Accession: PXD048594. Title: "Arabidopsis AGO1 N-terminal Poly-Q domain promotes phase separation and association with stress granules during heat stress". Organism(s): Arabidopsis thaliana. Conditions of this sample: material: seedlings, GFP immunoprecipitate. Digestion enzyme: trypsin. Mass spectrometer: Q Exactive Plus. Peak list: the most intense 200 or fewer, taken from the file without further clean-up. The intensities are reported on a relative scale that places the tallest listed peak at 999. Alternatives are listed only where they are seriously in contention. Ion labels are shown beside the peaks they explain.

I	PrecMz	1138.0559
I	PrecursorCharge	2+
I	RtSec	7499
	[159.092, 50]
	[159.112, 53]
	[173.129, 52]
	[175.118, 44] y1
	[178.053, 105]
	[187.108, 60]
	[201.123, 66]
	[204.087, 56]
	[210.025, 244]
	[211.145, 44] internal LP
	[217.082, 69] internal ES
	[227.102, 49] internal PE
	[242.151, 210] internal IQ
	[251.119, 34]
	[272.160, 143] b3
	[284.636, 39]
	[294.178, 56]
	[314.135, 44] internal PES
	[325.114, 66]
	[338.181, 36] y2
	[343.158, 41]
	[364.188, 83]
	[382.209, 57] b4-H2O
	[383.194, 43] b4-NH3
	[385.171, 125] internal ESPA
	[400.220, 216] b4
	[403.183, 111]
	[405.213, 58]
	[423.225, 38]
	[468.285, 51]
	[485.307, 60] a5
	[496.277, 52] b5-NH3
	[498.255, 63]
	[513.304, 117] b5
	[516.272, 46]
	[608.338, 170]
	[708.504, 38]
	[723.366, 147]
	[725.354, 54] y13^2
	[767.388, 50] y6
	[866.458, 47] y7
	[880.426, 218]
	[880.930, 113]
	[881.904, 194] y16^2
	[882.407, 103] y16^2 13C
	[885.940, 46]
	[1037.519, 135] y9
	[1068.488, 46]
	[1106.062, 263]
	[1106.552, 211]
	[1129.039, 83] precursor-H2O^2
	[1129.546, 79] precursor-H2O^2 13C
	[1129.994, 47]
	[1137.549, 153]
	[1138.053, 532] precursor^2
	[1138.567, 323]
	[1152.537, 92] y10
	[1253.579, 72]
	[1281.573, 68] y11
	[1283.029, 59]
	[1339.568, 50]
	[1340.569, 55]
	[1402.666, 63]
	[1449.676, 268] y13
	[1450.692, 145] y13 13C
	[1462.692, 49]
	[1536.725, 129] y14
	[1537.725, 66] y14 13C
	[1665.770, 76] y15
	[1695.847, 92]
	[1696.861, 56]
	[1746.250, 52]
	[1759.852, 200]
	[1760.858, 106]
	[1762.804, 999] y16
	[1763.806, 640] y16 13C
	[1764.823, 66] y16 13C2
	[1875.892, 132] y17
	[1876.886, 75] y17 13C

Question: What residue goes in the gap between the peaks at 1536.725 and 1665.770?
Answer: The gap is 129.045, which matches glutamate (E), residue mass 129.043.

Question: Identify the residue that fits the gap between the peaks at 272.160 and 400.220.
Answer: The match is glutamine (Q): gap 128.060, residue mass 128.059.

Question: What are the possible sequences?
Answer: SAIQLPESPAEDGNVGQMLYR (almost certain, 99%)